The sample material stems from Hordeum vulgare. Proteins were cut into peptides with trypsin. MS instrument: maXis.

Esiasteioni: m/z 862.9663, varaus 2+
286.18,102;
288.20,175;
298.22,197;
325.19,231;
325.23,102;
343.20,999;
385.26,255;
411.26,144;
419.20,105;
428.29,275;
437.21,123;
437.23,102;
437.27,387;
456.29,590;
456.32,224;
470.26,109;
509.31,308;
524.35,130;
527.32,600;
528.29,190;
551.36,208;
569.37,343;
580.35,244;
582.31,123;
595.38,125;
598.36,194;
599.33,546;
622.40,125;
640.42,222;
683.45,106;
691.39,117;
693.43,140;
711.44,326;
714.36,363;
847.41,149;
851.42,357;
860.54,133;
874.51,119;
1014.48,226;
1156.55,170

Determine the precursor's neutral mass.
Using (m/z − 1.00728) × 2, the mass is 1723.918 Da.

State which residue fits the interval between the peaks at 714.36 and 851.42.
Observed difference: 137.06. Matching residue: histidine (H). Residue mass: 137.06.

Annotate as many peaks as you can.
528.29 -> y5+, 599.33 -> y6+, 714.36 -> y7+, 851.42 -> y8+, 1014.48 -> y9+, 1156.55 -> y11+, 343.20 -> b4+, 456.29 -> b5+, 569.37 -> b6+, 640.42 -> b7+, 711.44 -> b8+, 874.51 -> b9+, 325.19 -> b4-H2O+, 551.36 -> b6-H2O+, 622.40 -> b7-H2O+, 693.43 -> b8-H2O+, 428.29 -> a5+, 683.45 -> a8+, 298.22 -> int ALL

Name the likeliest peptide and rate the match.
ALSALLAAYHDAGQPAR
Probability: 99%
Alternatives: none close